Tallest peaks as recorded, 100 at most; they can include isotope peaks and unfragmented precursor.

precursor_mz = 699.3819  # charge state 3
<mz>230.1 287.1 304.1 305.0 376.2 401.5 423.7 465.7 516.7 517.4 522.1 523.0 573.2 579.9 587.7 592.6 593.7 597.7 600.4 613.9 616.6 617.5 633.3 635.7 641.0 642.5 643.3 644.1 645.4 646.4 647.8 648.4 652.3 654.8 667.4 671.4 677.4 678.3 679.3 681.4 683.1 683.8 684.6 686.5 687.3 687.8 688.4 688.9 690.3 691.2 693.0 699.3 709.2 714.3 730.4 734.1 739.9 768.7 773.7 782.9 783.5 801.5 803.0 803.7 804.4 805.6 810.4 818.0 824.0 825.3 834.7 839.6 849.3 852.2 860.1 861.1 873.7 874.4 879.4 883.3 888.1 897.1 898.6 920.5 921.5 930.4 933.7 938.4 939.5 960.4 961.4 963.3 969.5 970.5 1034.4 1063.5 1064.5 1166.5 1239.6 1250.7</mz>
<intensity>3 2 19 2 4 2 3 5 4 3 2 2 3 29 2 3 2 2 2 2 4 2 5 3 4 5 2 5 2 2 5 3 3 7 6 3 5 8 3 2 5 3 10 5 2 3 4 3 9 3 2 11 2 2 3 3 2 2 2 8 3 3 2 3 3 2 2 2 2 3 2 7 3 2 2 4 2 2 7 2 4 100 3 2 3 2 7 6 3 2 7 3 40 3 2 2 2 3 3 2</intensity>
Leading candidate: (+229.16)-TK(+229.16)IELDQDYIDER (99%)
Chemical formula: C86[13C]8H152N20[15N]2O31; Calculated mass: 2095.1203 Da; Mass error: +1.7 ppm; Intensity explained: 33%; Cleavages seen: 6 of 12; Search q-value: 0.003; Organism: Escherichia coli; Precursor neutral mass: 2095.124 Da
Ion assignments:
304.1  y2
579.9  b6++
688.4  b2
801.5  b3
810.4  y6
897.1  b11++
938.4  y7
939.5  y7 13C
1166.5  y9

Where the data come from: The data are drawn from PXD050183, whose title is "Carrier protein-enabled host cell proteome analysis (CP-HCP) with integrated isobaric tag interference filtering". The analysed material came from Escherichia coli. Experimental condition: strain: DH5-alpha; material: cell lysate digest; medium: LB broth. Digested with trypsin. Instrument used: Orbitrap Fusion. Fragmentation used: CID. MS2 resolution: low (0.5 m/z tolerance).